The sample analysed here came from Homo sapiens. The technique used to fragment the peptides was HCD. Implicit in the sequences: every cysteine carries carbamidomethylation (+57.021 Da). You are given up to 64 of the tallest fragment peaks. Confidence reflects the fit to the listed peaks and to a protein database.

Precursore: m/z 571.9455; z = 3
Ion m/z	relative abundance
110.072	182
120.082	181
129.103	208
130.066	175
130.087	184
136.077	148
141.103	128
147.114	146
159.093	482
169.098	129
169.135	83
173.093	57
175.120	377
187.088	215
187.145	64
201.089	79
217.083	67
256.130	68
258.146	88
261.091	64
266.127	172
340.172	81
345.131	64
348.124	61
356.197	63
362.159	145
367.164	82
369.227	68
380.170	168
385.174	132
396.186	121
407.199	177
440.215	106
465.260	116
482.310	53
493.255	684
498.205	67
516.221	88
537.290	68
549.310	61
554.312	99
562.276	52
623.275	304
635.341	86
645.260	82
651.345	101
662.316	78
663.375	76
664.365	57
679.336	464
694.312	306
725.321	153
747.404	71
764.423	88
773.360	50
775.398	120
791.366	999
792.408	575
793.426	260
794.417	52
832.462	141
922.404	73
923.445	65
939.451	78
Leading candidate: HQNIWLMPASEMEK (confidence 99%)
Modified residues: none
Molecular formula: C75H116N20O22S2
Calculated mass: 1712.8014 Da
Error: +7.7 ppm
Peak identities: 147.114 -> y1, 407.199 -> y3, 623.275 -> y5, 694.312 -> y6, 791.366 -> y7, 396.186 -> y7++, 922.404 -> y8, 266.127 -> b2, 380.170 -> b3, 493.255 -> b4, 679.336 -> b5, 340.172 -> b5++, 129.103 -> y1-H2O, 130.087 -> y1-NH3, 258.146 -> y2-H2O, 773.360 -> y7-H2O, 362.159 -> b3-H2O, 775.398 -> b6-NH3, 465.260 -> a4, 651.345 -> a5, 141.103 -> int(PA-CO), 169.098 -> int(PA), 217.083 -> int(SE), 256.130 -> int(PAS), 261.091 -> int(EM), 348.124 -> int(SEM), 356.197 -> int(QNI), 385.174 -> int(PASE), 645.260 -> int(PASEME), 110.072 -> Imm-H, 159.093 -> Imm-W